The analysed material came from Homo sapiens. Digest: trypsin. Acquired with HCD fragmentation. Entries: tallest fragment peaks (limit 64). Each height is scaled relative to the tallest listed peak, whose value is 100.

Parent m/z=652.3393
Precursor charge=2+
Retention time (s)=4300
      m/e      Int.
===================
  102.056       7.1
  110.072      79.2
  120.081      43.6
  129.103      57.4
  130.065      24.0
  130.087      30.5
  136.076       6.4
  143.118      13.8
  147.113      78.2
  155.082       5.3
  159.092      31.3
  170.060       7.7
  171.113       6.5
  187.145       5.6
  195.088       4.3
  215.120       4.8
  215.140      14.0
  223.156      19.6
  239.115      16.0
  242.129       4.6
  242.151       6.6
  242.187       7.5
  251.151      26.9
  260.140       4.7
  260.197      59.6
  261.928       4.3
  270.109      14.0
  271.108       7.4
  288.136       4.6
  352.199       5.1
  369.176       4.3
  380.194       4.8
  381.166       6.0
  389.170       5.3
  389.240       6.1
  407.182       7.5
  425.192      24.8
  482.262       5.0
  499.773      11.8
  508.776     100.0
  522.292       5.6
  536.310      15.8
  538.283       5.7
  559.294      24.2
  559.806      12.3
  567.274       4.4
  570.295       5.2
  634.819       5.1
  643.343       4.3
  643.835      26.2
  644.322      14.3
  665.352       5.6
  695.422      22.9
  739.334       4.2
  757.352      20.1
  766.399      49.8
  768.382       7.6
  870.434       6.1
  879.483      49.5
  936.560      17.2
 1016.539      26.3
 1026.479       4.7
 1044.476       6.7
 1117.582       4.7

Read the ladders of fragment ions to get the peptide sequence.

The precursor is at m/z 652.3393, its charge is 2+, and its neutral mass is 1302.664 Da.

y fragments, read from the C-terminus, starting with one water and one proton (19.018):
y1 147.113: +128.095 = K
y2 260.197: +113.084 = L/I
y3 389.240: +129.043 = E
y4 536.310: +147.070 = F
y5 665.352: +129.042 = E
y6 766.399: +101.047 = T
y7 879.483: +113.084 = L/I
y8 1016.539: +137.056 = H
y9 1117.582: +101.043 = T
What is left from the last y ion to MH+: 186.09 = W

The b-ion series, read from the N-terminus, with a start of 1.007 (one proton):
b2 288.136: +287.129 = a mass that would fit M + R, or T + W
b3 425.192: +137.056 = H
b4 538.283: +113.091 = L/I
b6 768.382: +230.099 = a mass that would fit E + T, or M + V
b8 1044.476: +276.094 = a mass that would fit E + F, or E + M(+15.99)
Last b ion to whole peptide (MH+, less water): 241.18 = a mass that would fit K + L/I

We match the spectrum to WTHLTEFELK, calculated mass 1302.661 Da. The masses do not tell L from I, so that choice is not read from the ladders.

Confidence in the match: 99%
Annotated peaks: 102.056 [imm(E)]; 110.072 [imm(H)]; 120.081 [imm(F)]; 129.103 [y1-H2O]; 130.087 [y1-NH3]; 147.113 [y1]; 159.092 [imm(W)]; 187.145 [int LT-CO]; 215.140 [int LT]; 223.156 [int HL-CO]; 239.115 [int TH]; 242.187 [y2-H2O]; 251.151 [int HL]; 260.140 [a2]; 260.197 [y2]; 288.136 [b2]; 352.199 [int THL]; 389.240 [y3]; 407.182 [b3-H2O]; 425.192 [b3]; 499.773 [y8-H2O++]; 508.776 [y8++]; 536.310 [y4]; 538.283 [b4]; 559.294 [y9++]; 643.343 [p-H2O++]; 643.835 [p-NH3++]; 665.352 [y5]; 766.399 [y6]; 768.382 [b6]; 879.483 [y7]; 1016.539 [y8]; 1026.479 [b8-H2O]; 1044.476 [b8]; 1117.582 [y9]